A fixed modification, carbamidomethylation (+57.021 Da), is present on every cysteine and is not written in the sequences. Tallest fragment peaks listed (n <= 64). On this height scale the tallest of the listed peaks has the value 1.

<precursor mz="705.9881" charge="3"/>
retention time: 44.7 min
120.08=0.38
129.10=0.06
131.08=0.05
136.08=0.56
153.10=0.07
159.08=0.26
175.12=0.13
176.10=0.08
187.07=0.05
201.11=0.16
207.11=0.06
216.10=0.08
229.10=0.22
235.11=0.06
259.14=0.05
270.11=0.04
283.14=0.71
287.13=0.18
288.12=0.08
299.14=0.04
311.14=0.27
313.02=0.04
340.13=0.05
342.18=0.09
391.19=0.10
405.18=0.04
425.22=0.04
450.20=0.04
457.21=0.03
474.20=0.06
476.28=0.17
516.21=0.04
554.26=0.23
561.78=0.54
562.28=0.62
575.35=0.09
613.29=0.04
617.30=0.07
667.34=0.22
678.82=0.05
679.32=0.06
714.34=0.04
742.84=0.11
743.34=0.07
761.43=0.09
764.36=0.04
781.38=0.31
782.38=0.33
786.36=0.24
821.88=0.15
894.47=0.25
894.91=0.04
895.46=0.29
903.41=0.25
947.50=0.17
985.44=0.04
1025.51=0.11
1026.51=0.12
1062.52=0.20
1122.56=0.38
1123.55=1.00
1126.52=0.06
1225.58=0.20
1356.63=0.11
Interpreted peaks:
* 476.28 = y4
* 575.35 = y5 +V
* 761.43 = y6 +W
* 947.50 = y8 +GE
* 1062.52 = y9 +D
* 1225.58 = y10 +Y
* 613.29 = y10(2+)
* 1356.63 = y11 +M
* 678.82 = y11(2+)
* 714.34 = y12(2+) +A
* 742.84 = y13(2+) +G
* 786.36 = y14(2+) +S
* 821.88 = y15(2+) +A
* 903.41 = y16(2+) +Y
* 311.14 = b2 +FY
* 129.10 = y1-18
* 894.91 = y16-17(2+)
* 283.14 = a2
* 216.10 = int ASG
* 287.13 = int ASGA
* 120.08 = F immonium
* 136.08 = Y immonium
* 679.32 = y11(2+) isotope
Proposed peptide: FYYASGAMYDGEWVSNKK
Confidence: 0.99
Mass error: +0.8 ppm

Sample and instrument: Sample species: Homo sapiens. Digest: trypsin. The technique used to fragment the peptides was HCD.